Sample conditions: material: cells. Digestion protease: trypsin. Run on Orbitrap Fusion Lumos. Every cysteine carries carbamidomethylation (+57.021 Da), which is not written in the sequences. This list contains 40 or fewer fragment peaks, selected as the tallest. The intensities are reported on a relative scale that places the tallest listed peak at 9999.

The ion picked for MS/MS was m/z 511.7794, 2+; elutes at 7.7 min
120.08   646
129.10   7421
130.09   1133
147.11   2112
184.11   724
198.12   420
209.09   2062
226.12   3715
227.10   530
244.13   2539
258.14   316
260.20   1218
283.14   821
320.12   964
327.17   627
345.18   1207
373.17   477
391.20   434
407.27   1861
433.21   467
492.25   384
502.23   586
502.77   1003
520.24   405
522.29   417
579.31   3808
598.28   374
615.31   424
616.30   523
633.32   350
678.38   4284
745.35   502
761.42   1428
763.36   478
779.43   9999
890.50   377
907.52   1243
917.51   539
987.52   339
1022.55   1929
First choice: DKTVGDFLK
P(correct): 99%
PTMs: none; Precursor error: -0.2 ppm; Share of listed intensity explained: 87%; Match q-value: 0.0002; Measured neutral mass: 1021.544 Da; Order not fixed by the main ion series: none
Ions assigned:
mz,ion
779.43,y7
129.10,y1-H2O
678.38,y6
579.31,y5
226.12,b2-H2O
244.13,b2
147.11,y1
1022.55,precursor
407.27,y3
761.42,y7-H2O
907.52,y8
260.20,y2
345.18,b3
130.09,y1-NH3
502.77,precursor-H2O++
320.12,internal GDF
120.08,imm F
327.17,b3-H2O
227.10,b2-NH3
616.30,b6
745.35,b7-H2O
763.36,b7
373.17,internal TVGD
433.21,internal GDFL
522.29,y4
890.50,y8-NH3
598.28,b6-H2O
258.14,internal TVG